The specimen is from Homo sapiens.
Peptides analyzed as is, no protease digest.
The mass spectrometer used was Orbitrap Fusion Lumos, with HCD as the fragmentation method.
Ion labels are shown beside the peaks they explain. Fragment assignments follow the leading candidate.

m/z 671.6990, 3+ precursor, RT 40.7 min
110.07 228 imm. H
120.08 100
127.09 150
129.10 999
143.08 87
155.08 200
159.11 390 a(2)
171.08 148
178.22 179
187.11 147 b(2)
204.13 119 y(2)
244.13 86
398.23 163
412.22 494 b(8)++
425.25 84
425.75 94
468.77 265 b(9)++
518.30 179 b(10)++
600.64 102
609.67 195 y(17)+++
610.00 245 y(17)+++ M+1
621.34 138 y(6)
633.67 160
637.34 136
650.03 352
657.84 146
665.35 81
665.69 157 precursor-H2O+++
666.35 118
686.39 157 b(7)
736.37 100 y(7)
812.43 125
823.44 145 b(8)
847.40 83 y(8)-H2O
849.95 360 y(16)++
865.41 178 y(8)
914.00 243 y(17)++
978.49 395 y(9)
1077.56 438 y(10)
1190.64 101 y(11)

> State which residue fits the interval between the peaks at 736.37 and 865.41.
It works out to 129.04, which fits glutamate (E) (residue mass 129.04).

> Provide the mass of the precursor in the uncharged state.
From (m/z − 1.00728) × 3 we get 2012.075 Da.

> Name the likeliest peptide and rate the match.
* SVKAQTAHIVLEDGTKMKG [confident, 99%]